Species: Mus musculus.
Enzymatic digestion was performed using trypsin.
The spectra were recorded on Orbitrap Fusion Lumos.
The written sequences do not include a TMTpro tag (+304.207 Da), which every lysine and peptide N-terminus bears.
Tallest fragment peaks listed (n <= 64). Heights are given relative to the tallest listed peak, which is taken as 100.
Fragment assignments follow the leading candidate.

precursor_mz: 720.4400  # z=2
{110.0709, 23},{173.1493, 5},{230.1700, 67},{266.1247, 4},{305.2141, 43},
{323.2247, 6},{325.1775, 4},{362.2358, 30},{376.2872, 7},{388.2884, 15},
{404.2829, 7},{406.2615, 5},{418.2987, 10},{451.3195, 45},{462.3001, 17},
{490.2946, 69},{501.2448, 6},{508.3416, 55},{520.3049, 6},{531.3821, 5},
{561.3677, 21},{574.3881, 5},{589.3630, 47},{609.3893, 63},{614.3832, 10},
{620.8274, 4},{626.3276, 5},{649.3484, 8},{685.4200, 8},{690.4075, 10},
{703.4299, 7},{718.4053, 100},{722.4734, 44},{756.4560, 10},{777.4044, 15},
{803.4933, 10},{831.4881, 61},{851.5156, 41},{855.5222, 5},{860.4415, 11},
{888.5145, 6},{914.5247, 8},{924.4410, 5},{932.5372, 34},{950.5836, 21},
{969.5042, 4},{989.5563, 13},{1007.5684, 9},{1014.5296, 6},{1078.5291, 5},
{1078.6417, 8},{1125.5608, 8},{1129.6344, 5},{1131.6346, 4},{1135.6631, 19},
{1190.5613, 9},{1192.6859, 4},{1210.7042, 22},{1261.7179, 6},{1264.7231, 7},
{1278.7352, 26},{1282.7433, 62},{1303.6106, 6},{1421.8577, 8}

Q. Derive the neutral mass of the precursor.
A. Taking the proton mass 1.00728 off the m/z and then multiplying by 2 gives 1438.865 Da.

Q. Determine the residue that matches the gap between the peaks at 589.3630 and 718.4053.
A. The residue mass of glutamate (E) is 129.0426, which matches the gap of 129.0423.

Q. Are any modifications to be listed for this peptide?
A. No, none.

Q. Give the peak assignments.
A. [(451.3195, "y1 +K"), (508.3416, "y2 +G"), (609.3893, "y3 +T"), (722.4734, "y4 +L"), (851.5156, "y5 +E"), (950.5836, "y6 +V"), (1078.6417, "y7 +Q"), (362.2358, "b1 +G"), (490.2946, "b2 +Q"), (589.3630, "b3 +V"), (718.4053, "b4 +E"), (831.4881, "b5 +L"), (932.5372, "b6 +T"), (989.5563, "b7 +G"), (914.5247, "b6-H2O"), (462.3001, "a2"), (561.3677, "a3"), (690.4075, "a4"), (803.4933, "a5"), (305.2141, "whole tag")]

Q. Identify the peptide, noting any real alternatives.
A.
1. GQVELTGK (0.99)

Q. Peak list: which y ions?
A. y1, y2, y3, y4, y5, y6 and y7.

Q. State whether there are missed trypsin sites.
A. None present.

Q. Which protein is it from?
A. Alkyldihydroxyacetonephosphate synthase, peroxisomal (Agps, Q8C0I1), residues 96 to 103.

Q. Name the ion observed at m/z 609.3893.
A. m/z 609.3893 is assigned as y3, that is, the last 3 residues (TGK), charge 1+.